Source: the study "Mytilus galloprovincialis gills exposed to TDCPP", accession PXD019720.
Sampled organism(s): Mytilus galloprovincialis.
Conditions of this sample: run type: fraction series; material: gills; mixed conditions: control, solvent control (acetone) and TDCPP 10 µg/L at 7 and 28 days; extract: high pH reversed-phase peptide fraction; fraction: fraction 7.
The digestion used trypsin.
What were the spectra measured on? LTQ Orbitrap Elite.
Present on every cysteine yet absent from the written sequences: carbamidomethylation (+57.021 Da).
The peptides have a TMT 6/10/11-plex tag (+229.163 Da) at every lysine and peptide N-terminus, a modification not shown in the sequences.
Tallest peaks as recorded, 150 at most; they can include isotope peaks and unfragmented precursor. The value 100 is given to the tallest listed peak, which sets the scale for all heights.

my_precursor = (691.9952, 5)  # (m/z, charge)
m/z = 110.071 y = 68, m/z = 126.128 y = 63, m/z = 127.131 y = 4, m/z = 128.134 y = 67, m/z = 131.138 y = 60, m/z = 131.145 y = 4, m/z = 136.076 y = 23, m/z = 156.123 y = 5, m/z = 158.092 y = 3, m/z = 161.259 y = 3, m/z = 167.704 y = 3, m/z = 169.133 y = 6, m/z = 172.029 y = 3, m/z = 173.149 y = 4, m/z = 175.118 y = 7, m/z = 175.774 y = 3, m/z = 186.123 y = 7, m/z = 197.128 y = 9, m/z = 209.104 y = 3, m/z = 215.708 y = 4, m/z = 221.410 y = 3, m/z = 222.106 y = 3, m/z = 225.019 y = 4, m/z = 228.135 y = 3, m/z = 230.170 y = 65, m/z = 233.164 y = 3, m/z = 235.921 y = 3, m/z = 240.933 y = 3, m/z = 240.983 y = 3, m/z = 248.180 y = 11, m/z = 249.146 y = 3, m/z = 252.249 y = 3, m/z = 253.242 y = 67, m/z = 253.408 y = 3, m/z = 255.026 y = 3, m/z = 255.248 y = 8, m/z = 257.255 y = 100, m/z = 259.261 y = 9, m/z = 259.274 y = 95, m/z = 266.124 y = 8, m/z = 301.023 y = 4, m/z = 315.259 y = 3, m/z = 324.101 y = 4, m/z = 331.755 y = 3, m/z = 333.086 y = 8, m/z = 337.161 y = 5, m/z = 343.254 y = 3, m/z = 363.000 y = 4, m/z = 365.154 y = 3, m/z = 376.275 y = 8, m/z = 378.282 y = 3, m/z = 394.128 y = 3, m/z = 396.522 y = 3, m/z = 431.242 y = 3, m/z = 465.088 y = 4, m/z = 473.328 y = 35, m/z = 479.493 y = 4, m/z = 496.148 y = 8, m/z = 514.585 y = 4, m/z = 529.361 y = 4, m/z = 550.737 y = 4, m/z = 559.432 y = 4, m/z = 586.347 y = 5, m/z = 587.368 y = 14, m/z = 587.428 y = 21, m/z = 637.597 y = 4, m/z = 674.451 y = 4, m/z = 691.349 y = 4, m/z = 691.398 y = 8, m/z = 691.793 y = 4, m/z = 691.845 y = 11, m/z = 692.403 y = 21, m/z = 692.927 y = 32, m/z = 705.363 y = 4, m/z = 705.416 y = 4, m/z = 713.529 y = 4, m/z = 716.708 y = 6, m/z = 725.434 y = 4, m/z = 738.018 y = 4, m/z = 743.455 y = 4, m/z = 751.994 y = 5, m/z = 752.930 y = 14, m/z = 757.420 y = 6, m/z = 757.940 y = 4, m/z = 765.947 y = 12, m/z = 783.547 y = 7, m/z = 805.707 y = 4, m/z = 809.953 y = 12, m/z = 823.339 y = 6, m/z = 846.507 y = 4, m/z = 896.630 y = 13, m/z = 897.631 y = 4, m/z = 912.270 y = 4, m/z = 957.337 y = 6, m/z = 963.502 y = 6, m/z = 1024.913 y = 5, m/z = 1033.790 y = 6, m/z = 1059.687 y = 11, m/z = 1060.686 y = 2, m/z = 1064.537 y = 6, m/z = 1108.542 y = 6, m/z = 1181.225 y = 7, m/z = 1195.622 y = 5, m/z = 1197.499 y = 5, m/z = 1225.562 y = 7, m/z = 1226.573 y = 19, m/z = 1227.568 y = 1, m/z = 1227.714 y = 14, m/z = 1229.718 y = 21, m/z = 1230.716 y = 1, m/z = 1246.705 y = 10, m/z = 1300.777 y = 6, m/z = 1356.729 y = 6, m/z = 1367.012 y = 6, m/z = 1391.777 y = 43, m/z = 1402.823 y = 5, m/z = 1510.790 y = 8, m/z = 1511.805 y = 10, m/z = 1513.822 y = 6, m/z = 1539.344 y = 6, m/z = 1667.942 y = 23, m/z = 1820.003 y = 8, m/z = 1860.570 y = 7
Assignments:
y1 +K	376.275
y2 +P	473.328
y3 +N	587.368
y5^2 +LK	529.361
y8 +ETD	1402.823
y9^2 +Q	765.947
y10 +H	1667.942
b1 +K	587.428
b3 +PV	783.547
b4 +I	896.630
b5 +Y	1059.687
b8 +CGD	1391.777
b9^2 +L	752.930
b10^2 +N	809.953
a1	559.432
CGD internal	333.086
AHQ internal	337.161
YCGD internal	496.148
imm(H)	110.071
imm(Y)	136.076
cleaved tag	230.170
tag reporter	126.128
tag reporter	127.131
tag reporter	128.134
tag reporter	131.138
tag reporter	131.145
b4 13C	897.631
b5 13C	1060.686
Top hit: KPVIYCGDLNVAHQETDLKNPK
Match confidence: 99%
PTMs: only the fixed ones
Molecular formula: C143[13C]16H259N35[15N]4O43S
Explained intensity: 44%
Bonds covered: 14 of 21
Measured neutral mass: 3454.940 Da
Stretches of unproven order: P2-V3, C6-D8, V11-A12, E15-D17, L18-K19